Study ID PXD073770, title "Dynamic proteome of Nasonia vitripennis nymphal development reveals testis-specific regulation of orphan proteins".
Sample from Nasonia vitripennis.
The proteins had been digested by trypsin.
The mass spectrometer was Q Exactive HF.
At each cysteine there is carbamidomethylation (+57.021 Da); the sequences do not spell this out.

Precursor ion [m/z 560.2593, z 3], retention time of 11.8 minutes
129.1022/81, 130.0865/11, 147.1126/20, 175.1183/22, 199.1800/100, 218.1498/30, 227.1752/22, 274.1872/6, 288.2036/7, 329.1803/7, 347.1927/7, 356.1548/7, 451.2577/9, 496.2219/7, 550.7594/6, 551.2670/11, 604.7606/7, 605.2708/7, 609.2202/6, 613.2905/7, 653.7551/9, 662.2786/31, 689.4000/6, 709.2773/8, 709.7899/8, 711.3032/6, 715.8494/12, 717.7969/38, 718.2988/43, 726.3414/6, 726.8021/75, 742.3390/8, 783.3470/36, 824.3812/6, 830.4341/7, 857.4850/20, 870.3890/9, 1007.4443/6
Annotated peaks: 147.11 y1, 218.15 y2, 347.19 y3, 613.29 y5, 742.34 y6, 870.39 y7, 1007.44 y8, 604.76 y10²⁺, 662.28 y11²⁺, 726.80 y12²⁺, 783.35 y13²⁺, 227.18 b2, 129.10 y1-H2O, 130.09 y1-NH3, 329.18 y3-H2O, 717.80 y12-H2O²⁺, 718.30 y12-NH3²⁺, 199.18 a2
Best hit: LLEDSNHQEHEEAK
Confidence: near certain
Matched intensity: 75% | Bonds covered: 11 of 13 | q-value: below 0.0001 | From protein: Bifunctional coenzyme A synthase (A0A7M7HDD9) | Position in protein: 281-294 | Measured neutral mass: 1677.756 Da | Order not shown by the fragments: S5-N6, H10-E11